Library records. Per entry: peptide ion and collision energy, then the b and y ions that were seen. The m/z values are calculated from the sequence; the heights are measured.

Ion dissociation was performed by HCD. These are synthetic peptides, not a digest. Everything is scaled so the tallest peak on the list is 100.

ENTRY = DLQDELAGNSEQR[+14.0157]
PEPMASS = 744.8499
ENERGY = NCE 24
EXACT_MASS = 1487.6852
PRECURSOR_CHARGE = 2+
m/e	INTENSITY	Annotation
189.135	5	y1
229.118	11	b2
317.193	6	y2
357.177	14	b3
446.236	5	y3
472.204	12	b4
533.268	15	y4
601.246	29	b5
630.794	26	y11^2
647.311	13	y5
704.332	100	y6
714.330	29	b6
775.369	90	y7
785.368	30	b7
842.389	6	b8
888.453	40	y8
956.432	2	b9
1017.496	15	y9
1043.464	2	b10
1132.523	32	y10
1260.582	3	y11
END

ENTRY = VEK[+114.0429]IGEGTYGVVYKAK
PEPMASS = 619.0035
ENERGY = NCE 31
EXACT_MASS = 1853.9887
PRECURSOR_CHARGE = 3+
m/e	INTENSITY	Annotation
147.113	17	y1
218.150	21	y2
229.118	42	b2
304.692	6	y5^2
346.245	19	y3
354.226	4	y6^2
382.737	12	y7^2
464.269	25	y8^2
471.256	34	b3
509.308	61	y4
514.792	5	y9^2
543.303	18	y10^2
584.340	13	b4
607.824	5	y11^2
608.377	80	y5
636.335	29	y12^2
692.877	21	y13^2
707.445	26	y6
764.466	100	y7
770.404	9	b6
813.946	33	y14^2
827.426	12	b7
878.467	13	y15^2
927.530	42	y8
1028.578	6	y9
1085.599	11	y10
1091.537	5	b9
1148.558	10	b10
1271.663	11	y12
END

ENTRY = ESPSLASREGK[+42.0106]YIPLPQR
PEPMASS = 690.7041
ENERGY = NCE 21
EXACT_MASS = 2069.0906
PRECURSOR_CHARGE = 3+
m/e	INTENSITY	Annotation
217.082	3	b2
305.687	9	y5^2
362.229	2	y6^2
400.230	4	y3
513.314	1	y4
514.251	1	b5
585.288	1	b6
592.799	12	b11^2
610.367	100	y5
674.331	30	b12^2
699.896	2	y11^2
723.451	6	y6
730.873	22	b13^2
743.412	10	y12^2
778.931	19	y13^2
835.473	4	y14^2
878.989	4	y15^2
886.515	6	y7
927.515	13	y16^2
1347.654	2	b12
1460.738	2	b13
END

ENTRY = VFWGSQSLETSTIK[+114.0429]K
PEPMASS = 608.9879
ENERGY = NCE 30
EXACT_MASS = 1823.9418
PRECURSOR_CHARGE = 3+
m/e	INTENSITY	Annotation
147.113	32	y1
247.144	57	b2
389.251	68	y2
396.235	9	y6^2
490.245	7	b4
502.335	28	y3
603.382	45	y4
668.359	13	y11^2
690.414	72	y5
696.870	22	y12^2
705.336	9	b6
789.910	96	y13^2
791.462	100	y6
863.444	16	y14^2
905.452	7	b8
920.505	87	y7
1033.589	26	y8
1120.621	36	y9
1392.733	11	y12
END

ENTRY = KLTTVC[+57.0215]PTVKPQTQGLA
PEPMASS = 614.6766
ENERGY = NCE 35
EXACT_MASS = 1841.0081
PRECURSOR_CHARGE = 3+
m/e	INTENSITY	Annotation
203.139	46	y2
242.186	24	b2
260.160	8	y3
343.234	22	b3
352.194	12	b6^2
388.219	4	y4
444.282	18	b4
451.244	8	b8^2
543.350	100	b5
570.325	4	y11^2
613.352	6	b11^2
650.340	2	y12^2
677.382	8	b12^2
699.874	2	y13^2
703.381	68	b6
714.378	12	y7
727.905	8	b13^2
791.935	4	b14^2
800.433	6	b7
820.445	24	b15^2
842.473	10	y8
857.464	6	y16^2
901.481	14	b8
1000.550	38	b9
1128.645	8	b10
1139.642	4	y11
END

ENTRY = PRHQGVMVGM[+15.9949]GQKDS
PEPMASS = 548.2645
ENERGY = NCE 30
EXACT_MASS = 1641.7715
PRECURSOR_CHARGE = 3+
m/e	INTENSITY	Annotation
106.050	5	y1
221.077	4	y2
254.161	6	b2
260.143	7	b4^2
288.654	38	b5^2
338.188	100	b6^2
341.147	4	y6^2
349.172	13	y3
369.658	4	y7^2
391.220	10	b3
403.708	82	b7^2
419.192	8	y8^2
453.242	23	b8^2
481.753	14	b9^2
484.712	5	y9^2
534.252	18	y5
555.271	8	b10^2
576.300	13	b5
647.811	7	b12^2
675.369	39	b6
681.287	10	y6
711.858	6	b13^2
738.309	60	y7
769.372	4	b14^2
773.367	11	y14^2
806.409	29	b7
837.377	29	y8
905.477	10	b8
962.499	4	b9
968.418	19	y9
END

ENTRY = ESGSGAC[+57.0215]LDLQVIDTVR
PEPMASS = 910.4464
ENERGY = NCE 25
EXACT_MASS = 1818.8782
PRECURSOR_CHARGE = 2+
m/e	INTENSITY	Annotation
175.119	21	y1
217.082	3	b2
274.103	4	b3
274.187	11	y2
361.135	7	b4
375.235	26	y3
418.157	5	b5
489.194	20	b6
490.262	83	y4
603.346	75	y5
649.225	12	b7
666.353	12	y11^2
701.872	4	y12^2
702.414	68	y6
730.382	5	y13^2
762.309	14	b8
773.898	10	y14^2
802.409	30	y15^2
830.473	66	y7
845.925	8	y16^2
877.336	13	b9
943.557	51	y8
990.420	11	b10
1058.584	100	y9
1118.478	10	b11
1171.668	57	y10
1217.547	12	b12
1330.631	7	b13
1331.699	77	y11
1402.736	14	y12
1445.658	3	b14
1459.757	18	y13
1546.789	3	y14
1603.811	2	y15
END

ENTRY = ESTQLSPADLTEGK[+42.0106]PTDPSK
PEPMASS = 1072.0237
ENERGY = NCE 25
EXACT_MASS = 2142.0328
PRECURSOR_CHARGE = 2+
m/e	INTENSITY	Annotation
217.082	2	b2
331.198	27	y3
446.188	8	b4
547.272	1	y5
559.272	20	b5
644.325	67	y6
646.304	24	b6
749.375	8	y14^2
792.891	7	y15^2
814.430	6	y7
849.433	3	y16^2
871.452	16	y8
913.463	5	y17^2
929.421	3	b9
963.986	4	y18^2
1000.495	9	y9
1042.505	4	b10
1101.542	14	y10
1143.553	3	b11
1214.626	10	y11
1272.595	3	b12
1329.653	10	y12
1400.690	3	y13
1497.743	100	y14
1499.722	15	b14
1584.775	45	y15
1697.859	9	y16
1812.850	3	b17
END

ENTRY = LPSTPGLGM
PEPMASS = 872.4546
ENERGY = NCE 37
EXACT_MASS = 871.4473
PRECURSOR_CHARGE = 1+
m/e	INTENSITY	Annotation
150.058	10	y1
207.080	26	y2
211.144	20	b2
298.176	10	b3
320.164	13	y3
377.185	7	y4
399.224	9	b4
474.238	100	y5
553.298	4	b6
575.286	8	y6
759.371	2	y8
END

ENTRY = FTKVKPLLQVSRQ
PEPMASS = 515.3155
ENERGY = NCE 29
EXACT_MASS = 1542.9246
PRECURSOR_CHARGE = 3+
m/e	INTENSITY	Annotation
147.076	18	y1
245.143	2	y4^2
249.123	31	b2
303.178	4	y2
309.172	6	y5^2
351.221	2	b6^2
365.714	6	y6^2
377.218	6	b3
390.210	41	y3
407.763	9	b7^2
464.305	16	b8^2
470.782	31	y8^2
476.287	14	b4
489.278	76	y4
528.334	12	b9^2
534.830	36	y9^2
577.868	5	b10^2
584.364	37	y10^2
604.382	4	b5
617.337	75	y5
648.411	100	y11^2
698.935	32	y12^2
699.435	26	b12^2
730.421	22	y6
814.519	6	b7
843.505	4	y7
927.603	5	b8
940.557	32	y8
1055.661	1	b9
1068.652	3	y9
1167.721	1	y10
END

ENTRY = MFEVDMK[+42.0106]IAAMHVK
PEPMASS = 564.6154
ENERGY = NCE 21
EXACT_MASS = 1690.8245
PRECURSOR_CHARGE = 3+
m/e	INTENSITY	Annotation
147.113	2	y1
279.116	18	b2
328.681	4	y6^2
383.240	1	y3
385.223	2	y7^2
408.159	6	b3
462.204	8	b7^2
470.276	2	y8^2
507.227	1	b4
514.281	5	y4
518.746	3	b8^2
535.796	4	y9^2
554.264	3	b9^2
585.318	9	y5
593.310	13	y10^2
622.254	3	b5
642.844	23	y11^2
656.355	23	y6
707.365	100	y12^2
723.833	1	b12^2
769.439	15	y7
780.899	76	y13^2
923.400	7	b7
1185.612	1	y10
END

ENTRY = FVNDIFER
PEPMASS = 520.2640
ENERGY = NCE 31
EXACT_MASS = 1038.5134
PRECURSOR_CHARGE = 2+
m/e	INTENSITY	Annotation
175.119	8	y1
247.144	11	b2
304.162	2	y2
361.187	2	b3
451.230	13	y3
476.214	3	b4
564.314	19	y4
679.341	16	y5
793.384	100	y6
892.452	14	y7
END

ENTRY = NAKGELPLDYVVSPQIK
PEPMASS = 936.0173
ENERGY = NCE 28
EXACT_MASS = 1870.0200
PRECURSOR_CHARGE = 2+
m/e	INTENSITY	Annotation
314.182	11	b3
371.204	7	b4
485.308	33	y4
500.246	26	b5
572.340	26	y5
613.330	67	b6
671.409	11	y6
770.477	7	y7
843.477	44	y15^2
933.540	19	y8
938.494	11	b9
1048.567	7	y9
1200.626	7	b11
1258.704	100	y11
1299.694	11	b12
1371.788	19	y12
1386.726	7	b13
1557.852	22	y14
END

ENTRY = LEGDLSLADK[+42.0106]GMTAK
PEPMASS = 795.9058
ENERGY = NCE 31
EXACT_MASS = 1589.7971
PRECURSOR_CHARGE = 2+
m/e	INTENSITY	Annotation
147.113	8	y1
218.150	7	y2
243.134	49	b2
300.155	11	b3
319.198	16	y3
415.182	36	b4
450.238	10	y4
488.760	1	y9^2
507.260	28	y5
528.266	5	b5
615.298	5	b6
677.365	42	y6
728.383	1	b7
792.392	42	y7
863.429	84	y8
914.447	1	b9
976.513	54	y9
1063.545	100	y10
1176.629	22	y11
1291.656	9	y12
1348.678	41	y13
1477.720	2	y14
END